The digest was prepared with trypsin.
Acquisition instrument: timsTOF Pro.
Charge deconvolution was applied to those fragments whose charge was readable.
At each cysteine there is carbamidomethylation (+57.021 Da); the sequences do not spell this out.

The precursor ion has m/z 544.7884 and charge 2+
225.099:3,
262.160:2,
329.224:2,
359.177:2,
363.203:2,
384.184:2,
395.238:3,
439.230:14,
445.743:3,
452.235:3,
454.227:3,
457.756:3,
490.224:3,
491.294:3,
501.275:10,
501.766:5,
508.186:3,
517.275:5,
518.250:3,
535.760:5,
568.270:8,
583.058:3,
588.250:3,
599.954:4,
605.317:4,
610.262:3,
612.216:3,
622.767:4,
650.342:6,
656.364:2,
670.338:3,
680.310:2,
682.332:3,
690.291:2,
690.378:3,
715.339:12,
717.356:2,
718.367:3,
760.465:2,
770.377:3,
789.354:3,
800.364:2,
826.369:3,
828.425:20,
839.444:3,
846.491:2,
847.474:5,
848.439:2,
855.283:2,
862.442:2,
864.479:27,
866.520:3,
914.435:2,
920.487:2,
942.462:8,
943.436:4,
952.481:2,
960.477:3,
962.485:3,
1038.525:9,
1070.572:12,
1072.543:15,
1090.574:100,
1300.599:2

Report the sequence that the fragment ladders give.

Precursor m/z = 544.7884, charge = 2+, neutral mass = 1087.562 Da.

Start at 1.007 (a proton) and follow the b series from the N-terminus:
b2 225.099: +224.092 = tentatively H + S, order unknown
b ion 439.230: +214.131 = tentatively L/I + T, order unknown
b ion 568.270: +129.040 = E
b ion 715.339: +147.069 = F
b ion 828.425: +113.086 = L/I
b ion 942.462: +114.037 = N
Between the last b ion and the whole peptide (MH+ - H2O): 128.10 = K

The steps fix <224.092><214.131>EFLNK, where a mass stands for residues that they leave open. L stands for leucine or isoleucine, which have the same mass.

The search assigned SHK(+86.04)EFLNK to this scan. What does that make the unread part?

The gap of 224.092 is SH, calculated 224.091.
The gap of 214.131 is K(+86.04), calculated 214.132.
Calculated mass 1087.566 Da; observed 1087.562 Da.

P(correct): 90%
Peak assignments:
- 864.479: y(6)
- 828.425: b(6)
- 439.230: b(3)
- 715.339: b(5)
- 501.275: y(7)(2+)
- 568.270: b(4)
- 942.462: b(7)
- 650.342: y(5)
- 225.099: b(2)